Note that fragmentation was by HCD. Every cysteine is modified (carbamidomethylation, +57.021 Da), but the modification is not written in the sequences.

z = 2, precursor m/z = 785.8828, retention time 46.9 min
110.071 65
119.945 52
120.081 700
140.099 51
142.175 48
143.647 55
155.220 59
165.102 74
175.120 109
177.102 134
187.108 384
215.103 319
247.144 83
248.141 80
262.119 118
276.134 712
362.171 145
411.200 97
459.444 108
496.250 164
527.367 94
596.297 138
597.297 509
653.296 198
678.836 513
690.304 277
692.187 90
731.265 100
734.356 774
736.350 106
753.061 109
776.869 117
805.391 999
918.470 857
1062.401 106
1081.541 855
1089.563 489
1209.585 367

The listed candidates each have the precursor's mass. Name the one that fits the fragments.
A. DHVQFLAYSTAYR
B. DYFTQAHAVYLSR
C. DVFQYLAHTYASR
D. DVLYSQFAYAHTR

C = DVFQYLAHTYASR.

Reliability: 0.99
Fragment assignments:
m/z 110.071: immonium H
m/z 120.081: immonium F
m/z 175.120: y1
m/z 187.108: a2
m/z 215.103: b2
m/z 247.144: internal VF
m/z 248.141: internal FQ-CO
m/z 276.134: internal FQ
m/z 362.171: b3
m/z 496.250: y4
m/z 596.297: y10-H2O^2
m/z 597.297: y5
m/z 653.296: b5
m/z 678.836: y11^2
m/z 734.356: y6
m/z 776.869: parent-H2O^2
m/z 805.391: y7
m/z 918.470: y8
m/z 1081.541: y9
m/z 1209.585: y10